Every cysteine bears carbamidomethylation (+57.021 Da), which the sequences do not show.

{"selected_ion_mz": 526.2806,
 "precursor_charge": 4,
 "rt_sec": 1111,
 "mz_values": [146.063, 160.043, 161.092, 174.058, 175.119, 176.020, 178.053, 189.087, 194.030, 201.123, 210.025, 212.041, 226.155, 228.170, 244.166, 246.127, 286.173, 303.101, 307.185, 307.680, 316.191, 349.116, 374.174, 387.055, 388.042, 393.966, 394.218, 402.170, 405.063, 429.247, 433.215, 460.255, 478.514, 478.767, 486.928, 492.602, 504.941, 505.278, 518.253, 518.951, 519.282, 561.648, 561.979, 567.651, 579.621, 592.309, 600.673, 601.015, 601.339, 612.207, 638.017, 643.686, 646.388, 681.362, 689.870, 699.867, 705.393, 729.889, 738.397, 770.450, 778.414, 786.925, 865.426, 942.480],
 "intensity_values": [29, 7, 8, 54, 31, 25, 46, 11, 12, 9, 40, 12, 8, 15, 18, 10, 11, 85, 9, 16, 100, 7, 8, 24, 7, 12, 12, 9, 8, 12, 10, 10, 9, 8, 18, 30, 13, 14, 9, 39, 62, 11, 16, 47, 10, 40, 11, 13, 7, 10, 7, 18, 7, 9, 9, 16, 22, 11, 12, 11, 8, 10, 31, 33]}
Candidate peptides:
1. (+42.01)-MEVKPPPGRPQPDSGRRR, probability 0.99
Modifications: acetylation on the N-terminus; Chemical formula: C88H148N32O26S; Theoretical neutral mass: 2101.0963 Da; Share of listed intensity explained: 45%; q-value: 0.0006; Source protein: Heterogeneous nuclear ribonucleoprotein A3 (HNRNPA3, P51991); Protein's organism: Homo sapiens; Neutral mass: 2101.093 Da
Marked peaks:
m/z 146.063: a1
m/z 174.058: b1
m/z 175.119: y1
m/z 226.155: internal-KP
m/z 228.170: internal-VK
m/z 244.166: y3++
m/z 303.101: b2
m/z 307.185: y5-H2O++
m/z 307.680: y5-NH3++
m/z 316.191: y5++
m/z 374.174: a3
m/z 402.170: b3
m/z 460.255: y12+++
m/z 492.602: y13+++
m/z 567.651: y15+++
m/z 600.673: y16+++
m/z 643.686: y17+++
m/z 681.362: y12-NH3++
m/z 689.870: y12++
m/z 729.889: y13-NH3++
m/z 738.397: y13++
m/z 778.414: y14-NH3++
m/z 786.925: y14++
Probable second peptide in the scan: STCIYGGAPK [z=2] - b2 189.087, b3 349.116, y5 429.247, y6 592.309, y7 705.393, y8 865.426

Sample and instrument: The sample comes from Homo sapiens. Enzymatic digestion was performed using trypsin.